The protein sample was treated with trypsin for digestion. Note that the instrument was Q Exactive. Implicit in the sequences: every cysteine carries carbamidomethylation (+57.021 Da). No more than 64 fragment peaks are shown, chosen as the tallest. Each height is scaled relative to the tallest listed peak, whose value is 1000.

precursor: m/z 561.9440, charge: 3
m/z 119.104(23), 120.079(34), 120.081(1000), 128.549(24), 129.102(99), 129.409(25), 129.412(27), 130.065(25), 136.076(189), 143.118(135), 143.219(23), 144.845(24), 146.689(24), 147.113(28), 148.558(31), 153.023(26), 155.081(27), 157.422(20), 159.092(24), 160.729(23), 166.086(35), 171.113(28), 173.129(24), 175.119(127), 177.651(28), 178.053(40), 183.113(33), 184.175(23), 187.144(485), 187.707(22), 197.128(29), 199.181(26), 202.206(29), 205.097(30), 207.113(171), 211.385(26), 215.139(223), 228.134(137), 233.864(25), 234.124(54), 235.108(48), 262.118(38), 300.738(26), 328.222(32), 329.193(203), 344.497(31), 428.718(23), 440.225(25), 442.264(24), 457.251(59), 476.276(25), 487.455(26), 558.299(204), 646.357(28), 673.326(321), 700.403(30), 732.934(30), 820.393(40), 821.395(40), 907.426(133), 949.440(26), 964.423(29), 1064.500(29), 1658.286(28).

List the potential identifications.
TLLNFGMSFDTQGPR
Reliability: 99%

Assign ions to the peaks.
175.119,y1
329.193,y3
457.251,y4
558.299,y5
673.326,y6
820.393,y7
907.426,y8
215.139,b2
328.222,b3
442.264,b4
646.357,b6
440.225,y4-NH3
197.128,b2-H2O
187.144,a2
155.081,GP internal
205.097,FG internal
207.113,SF-CO internal
228.134,LN internal
234.124,NF-CO internal
235.108,SF internal
262.118,NF internal
120.081,immonium F
821.395,y7 isotope